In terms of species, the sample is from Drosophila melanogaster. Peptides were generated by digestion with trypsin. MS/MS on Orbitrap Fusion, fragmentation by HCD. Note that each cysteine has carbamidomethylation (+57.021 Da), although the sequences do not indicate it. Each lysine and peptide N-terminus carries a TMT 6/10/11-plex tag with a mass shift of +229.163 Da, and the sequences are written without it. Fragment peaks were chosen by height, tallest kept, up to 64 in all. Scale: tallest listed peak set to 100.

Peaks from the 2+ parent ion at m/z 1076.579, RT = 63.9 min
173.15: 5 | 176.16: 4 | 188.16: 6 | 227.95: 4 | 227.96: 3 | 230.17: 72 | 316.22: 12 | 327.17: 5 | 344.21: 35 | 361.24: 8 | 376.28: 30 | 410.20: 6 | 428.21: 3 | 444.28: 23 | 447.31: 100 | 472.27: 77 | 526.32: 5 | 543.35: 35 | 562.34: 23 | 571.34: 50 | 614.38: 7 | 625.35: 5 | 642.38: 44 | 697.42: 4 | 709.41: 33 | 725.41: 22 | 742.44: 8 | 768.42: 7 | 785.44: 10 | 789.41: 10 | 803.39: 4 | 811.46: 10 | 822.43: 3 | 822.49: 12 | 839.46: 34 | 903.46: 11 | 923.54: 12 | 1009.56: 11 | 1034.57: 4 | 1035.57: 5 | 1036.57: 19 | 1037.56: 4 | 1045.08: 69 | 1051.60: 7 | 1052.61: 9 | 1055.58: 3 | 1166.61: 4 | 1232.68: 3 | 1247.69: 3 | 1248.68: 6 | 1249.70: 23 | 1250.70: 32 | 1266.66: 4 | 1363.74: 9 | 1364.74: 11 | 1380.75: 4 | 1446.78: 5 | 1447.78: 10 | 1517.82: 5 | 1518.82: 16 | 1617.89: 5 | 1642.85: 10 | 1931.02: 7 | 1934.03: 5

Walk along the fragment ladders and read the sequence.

Given a precursor m/z of 1076.579 and a charge of 2+, the neutral mass equals 2151.143 Da.

y ladder from the C-terminus, baseline water + proton = 19.018:
y1 376.28: +357.26 = K(+229.16)
y2 447.31: +71.03 = A
y3 562.34: +115.03 = D
y4 709.41: +147.07 = F
y5 822.49: +113.08 = L/I
y6 923.54: +101.05 = T
y7 1051.60: +128.06 = Q
y9 1249.70: +198.10 = possibly P + T (order not shown)
y10 1363.74: +114.04 = N
Beyond the last y ion, up to the whole peptide (MH+): 788.41 = a gap of unknown composition

From the N-terminus, the b series, with one proton (1.007) as its origin:
b1 344.21: +343.20 = N with the terminal +229.16
b2 472.27: +128.06 = Q
b3 571.34: +99.07 = V
b4 642.38: +71.04 = A
b5 789.41: +147.03 = M(+15.99)
b6 903.46: +114.05 = N

Sequence with mass gaps: NQVAM[Oxidation]N{198.10}QTLFDAK. Leu and Ile weigh the same, so both are written L.

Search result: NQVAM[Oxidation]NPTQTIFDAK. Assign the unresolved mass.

198.10 = PT (calculated 198.100)
Peptide mass: 2151.140 Da (calculated).

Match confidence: 0.99
Fragment annotation:
376.28	y1+
447.31	y2+
562.34	y3+
709.41	y4+
822.49	y5+
923.54	y6+
1051.60	y7+
1249.70	y9+
625.35	y9++
1363.74	y10+
344.21	b1+
472.27	b2+
571.34	b3+
642.38	b4+
789.41	b5+
903.46	b6+
1034.57	y7-NH3+
1232.68	y9-NH3+
1446.78	y11-CH4SO+
1517.82	y12-CH4SO+
725.41	b5-CH4SO+
839.46	b6-CH4SO+
1037.56	b8-CH4SO+
1266.66	b10-CH4SO+
316.22	a1+
444.28	a2+
543.35	a3+
614.38	a4+
327.17	int. PTQ
428.21	int. PTQT
230.17	cleaved tag
1035.57	y7-NH3+ isotope
1052.61	y7+ isotope
1250.70	y9+ isotope
1364.74	y10+ isotope